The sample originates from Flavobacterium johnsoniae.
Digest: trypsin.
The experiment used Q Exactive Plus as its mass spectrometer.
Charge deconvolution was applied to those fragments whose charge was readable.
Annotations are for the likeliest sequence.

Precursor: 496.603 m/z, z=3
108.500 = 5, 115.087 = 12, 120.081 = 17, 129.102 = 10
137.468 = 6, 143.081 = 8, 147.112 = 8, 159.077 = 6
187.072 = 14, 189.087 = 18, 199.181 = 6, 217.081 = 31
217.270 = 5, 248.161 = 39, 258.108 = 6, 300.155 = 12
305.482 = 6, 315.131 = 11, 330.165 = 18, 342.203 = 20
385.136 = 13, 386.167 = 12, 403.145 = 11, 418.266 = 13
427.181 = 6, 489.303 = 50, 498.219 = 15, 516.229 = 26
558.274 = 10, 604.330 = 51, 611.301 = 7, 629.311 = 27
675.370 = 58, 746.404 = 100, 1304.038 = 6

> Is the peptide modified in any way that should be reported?
Negative.

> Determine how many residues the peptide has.
15 residues in total.

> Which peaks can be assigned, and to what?
m/z 115.087: int. AA-CO
m/z 129.102: y1-H2O
m/z 143.081: int. AA
m/z 147.112: y1
m/z 159.077: int. DA-CO
m/z 187.072: int. DA
m/z 189.087: a2
m/z 217.081: b2
m/z 248.161: y2
m/z 258.108: int. AAD
m/z 300.155: int. IDA
m/z 315.131: int. ADAG
m/z 330.165: b3
m/z 342.203: int. LID
m/z 418.266: y4
m/z 489.303: y5
m/z 558.274: b5
m/z 604.330: y6
m/z 611.301: b6-H2O
m/z 629.311: b6
m/z 675.370: y7
m/z 746.404: y8

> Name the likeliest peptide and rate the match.
#1 SELIDAIAADAGITK | 0.99

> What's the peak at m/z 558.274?
m/z 558.274, ion b5, the first 5 residues (SELID), charge 1+.

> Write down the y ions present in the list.
y1, y2, y4, y5, y6, y7 and y8.